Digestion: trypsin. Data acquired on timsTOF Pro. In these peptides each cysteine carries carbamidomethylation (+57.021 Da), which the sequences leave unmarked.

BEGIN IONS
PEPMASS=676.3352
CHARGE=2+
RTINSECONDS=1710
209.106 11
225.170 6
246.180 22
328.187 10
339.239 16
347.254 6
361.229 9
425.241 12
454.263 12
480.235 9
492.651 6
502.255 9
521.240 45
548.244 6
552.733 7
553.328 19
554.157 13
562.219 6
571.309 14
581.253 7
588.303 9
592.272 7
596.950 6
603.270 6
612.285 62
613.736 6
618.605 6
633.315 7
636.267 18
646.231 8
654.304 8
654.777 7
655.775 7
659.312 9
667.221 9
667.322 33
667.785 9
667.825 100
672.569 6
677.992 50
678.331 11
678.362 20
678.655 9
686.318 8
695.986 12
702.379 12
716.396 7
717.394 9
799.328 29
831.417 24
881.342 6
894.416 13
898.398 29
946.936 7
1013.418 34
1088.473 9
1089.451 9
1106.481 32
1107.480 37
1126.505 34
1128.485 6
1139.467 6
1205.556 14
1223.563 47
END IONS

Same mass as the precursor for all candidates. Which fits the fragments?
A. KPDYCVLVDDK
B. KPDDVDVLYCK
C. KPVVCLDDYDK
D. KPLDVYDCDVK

KPLDVYDCDVK, option D. Matched ions (b and y): 5 for A, 5 for B, 5 for C and 17 for D.

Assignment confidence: probable, 85%
Could also be: KPIDVYDCDVK (outside chance, 15%)
Fragment ions under the best match:
246.180 → y2
521.240 → y4
636.267 → y5
799.328 → y6
898.398 → y7
1013.418 → y8
1126.505 → y9
1223.563 → y10
612.285 → y10^2+
339.239 → b3
454.263 → b4
553.328 → b5
716.396 → b6
831.417 → b7
1106.481 → b9
1205.556 → b10
603.270 → b10^2+
1088.473 → b9-H2O
1089.451 → b9-NH3
667.322 → precursor-H2O^2+
667.825 → precursor-NH3^2+
328.187 → internal LDV
425.241 → internal PLDV
554.157 → internal YDCD
588.303 → internal PLDVY
1107.480 → b9 isotope